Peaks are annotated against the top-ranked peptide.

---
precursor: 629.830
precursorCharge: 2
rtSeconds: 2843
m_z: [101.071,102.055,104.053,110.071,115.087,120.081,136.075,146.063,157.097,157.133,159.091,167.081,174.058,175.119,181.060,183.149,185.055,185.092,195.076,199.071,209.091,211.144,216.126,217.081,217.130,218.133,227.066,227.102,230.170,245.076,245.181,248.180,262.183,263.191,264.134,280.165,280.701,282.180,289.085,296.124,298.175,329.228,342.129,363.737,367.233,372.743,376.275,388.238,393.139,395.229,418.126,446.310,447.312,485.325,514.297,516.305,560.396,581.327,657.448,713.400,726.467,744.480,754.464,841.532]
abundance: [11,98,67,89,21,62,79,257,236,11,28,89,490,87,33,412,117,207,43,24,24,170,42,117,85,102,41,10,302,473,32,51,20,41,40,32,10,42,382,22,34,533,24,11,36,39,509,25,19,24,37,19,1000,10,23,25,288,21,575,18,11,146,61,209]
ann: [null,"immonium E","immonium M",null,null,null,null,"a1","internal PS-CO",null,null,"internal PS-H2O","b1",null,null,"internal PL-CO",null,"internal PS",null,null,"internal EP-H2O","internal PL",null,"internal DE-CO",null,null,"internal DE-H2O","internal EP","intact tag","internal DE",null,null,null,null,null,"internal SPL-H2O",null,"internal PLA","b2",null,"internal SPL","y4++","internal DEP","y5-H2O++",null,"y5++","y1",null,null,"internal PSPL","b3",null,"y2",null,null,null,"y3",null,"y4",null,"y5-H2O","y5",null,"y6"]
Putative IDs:
1. [Acetyl]-MDEPSPLAK[TMT6plex] (99%)
Mods: acetylation on the N-terminus and a TMT 6/10/11-plex tag on K9
Formula: C52[13C]4H92N11[15N]O18S
Cleavages seen: 8 of 8
From protein: Acetyl-CoA carboxylase 1 (Acaca, Q5SWU9)
Protein positions: 1-9
Species: Mus musculus
Neutral mass: 1257.645 Da

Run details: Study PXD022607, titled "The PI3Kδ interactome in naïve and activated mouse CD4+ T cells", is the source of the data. The sample is from Mus musculus. Sample conditions: material: CD4+ T cell blasts; extract: streptavidin affinity purification; mixed: p110δ-AviTag vs control pull-down, unstimulated vs TCR-stimulated. Peptides were produced with trypsin as the protease. Instrument: Q Exactive Plus; fragmentation: HCD.